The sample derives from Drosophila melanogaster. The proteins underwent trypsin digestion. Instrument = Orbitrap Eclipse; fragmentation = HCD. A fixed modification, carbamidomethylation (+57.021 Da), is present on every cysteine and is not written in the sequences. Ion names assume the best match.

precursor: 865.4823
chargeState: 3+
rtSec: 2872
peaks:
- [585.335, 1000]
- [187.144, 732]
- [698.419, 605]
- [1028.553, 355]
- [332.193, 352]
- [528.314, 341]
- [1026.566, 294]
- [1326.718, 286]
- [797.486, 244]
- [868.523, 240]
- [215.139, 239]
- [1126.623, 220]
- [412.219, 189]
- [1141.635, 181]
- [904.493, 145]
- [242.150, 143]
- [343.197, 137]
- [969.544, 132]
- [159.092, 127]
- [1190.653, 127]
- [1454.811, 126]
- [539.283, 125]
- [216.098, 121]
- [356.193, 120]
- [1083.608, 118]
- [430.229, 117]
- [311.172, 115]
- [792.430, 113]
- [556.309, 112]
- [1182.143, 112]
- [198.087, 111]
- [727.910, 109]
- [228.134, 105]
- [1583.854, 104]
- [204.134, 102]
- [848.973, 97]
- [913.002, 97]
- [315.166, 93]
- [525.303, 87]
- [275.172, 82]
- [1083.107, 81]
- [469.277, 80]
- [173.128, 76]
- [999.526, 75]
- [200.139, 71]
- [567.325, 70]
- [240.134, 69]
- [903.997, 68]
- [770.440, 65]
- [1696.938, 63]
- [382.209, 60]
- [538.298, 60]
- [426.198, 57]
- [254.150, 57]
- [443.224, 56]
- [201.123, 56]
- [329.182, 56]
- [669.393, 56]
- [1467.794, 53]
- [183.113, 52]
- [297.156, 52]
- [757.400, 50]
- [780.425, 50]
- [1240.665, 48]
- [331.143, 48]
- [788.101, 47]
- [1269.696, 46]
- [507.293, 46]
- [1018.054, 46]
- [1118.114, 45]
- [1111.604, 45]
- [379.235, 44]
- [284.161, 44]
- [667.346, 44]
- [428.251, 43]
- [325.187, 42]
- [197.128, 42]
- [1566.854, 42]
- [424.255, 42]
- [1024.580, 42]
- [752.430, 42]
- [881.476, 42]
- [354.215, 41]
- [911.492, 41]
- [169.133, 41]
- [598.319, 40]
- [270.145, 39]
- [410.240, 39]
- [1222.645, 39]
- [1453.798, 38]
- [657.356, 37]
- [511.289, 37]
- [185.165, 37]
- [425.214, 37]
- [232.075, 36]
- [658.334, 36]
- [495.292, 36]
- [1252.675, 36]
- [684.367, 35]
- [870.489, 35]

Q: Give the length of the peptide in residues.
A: It has 25 residues.

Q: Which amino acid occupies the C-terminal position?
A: Lysine (K)

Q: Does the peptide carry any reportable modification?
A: No, none.

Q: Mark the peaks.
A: y(2) +GK = 204.13, y(3) +A = 275.17, y(4) +G = 332.19, y(6) +PV = 528.31, y(7) +G = 585.34, y(8) +I = 698.42, y(9) +V = 797.49, y(10) +A = 868.52, y(11) +C = 1028.55, y(12) +L = 1141.64, y(13) +Q = 1269.70, y(14) +G = 1326.72, y(15) +K = 1454.81, y(15)²⁺ = 727.91, y(16) +E = 1583.85, y(16)²⁺ = 792.43, y(17) +I = 1696.94, y(17)²⁺ = 848.97, y(18)²⁺ +Q = 913.00, y(19)²⁺ +L = 969.54, y(20)²⁺ +N = 1026.57, y(21)²⁺ +I = 1083.11, y(22)²⁺ +S = 1126.62, y(23)²⁺ +Q = 1190.65, b(2) +TL = 215.14, b(3) +Q = 343.20, b(4) +S = 430.23, b(6) +IN = 657.36, b(7) +L = 770.44, b(13) = 1453.80, y(4)-NH3 = 315.17, y(6)-NH3 = 511.29, y(13)-NH3 = 1252.68, y(18)-H2O²⁺ = 904.00, y(18)-NH3²⁺ = 904.49, y(20)-NH3²⁺ = 1018.05, y(22)-NH3²⁺ = 1118.11, y(23)-NH3²⁺ = 1182.14, b(2)-H2O = 197.13, b(3)-H2O = 325.19, b(4)-H2O = 412.22, b(5)-H2O = 525.30, b(7)-H2O = 752.43, b(8)-NH3 = 881.48, a(2) = 187.14, internal SI-CO = 173.13, internal SI-H2O = 183.11, internal QS-H2O = 198.09, internal IN-CO = 200.14, internal SI = 201.12, internal QS = 216.10, internal IN = 228.13, internal CA = 232.08, internal LQ = 242.15, internal GPV = 254.15, internal GPVG = 311.17, internal LQS = 329.18, internal CAV = 331.14, internal NLQ = 356.19, internal PVGAG = 382.21, internal SINL = 428.25, internal QSIN = 443.22, internal INLQ = 469.28, y(21)²⁺ 13C = 1083.61

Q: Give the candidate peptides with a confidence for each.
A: TLQSINLQIEKGQLCAVIGPVGAGK
Estimated probability: 99%

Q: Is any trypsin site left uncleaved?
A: The enzyme failed to cut after K11, giving a count of 1.

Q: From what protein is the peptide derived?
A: RE51716p (CG5789, A8WHL5), residues 512 to 536; number of other genes with the same peptide: 1.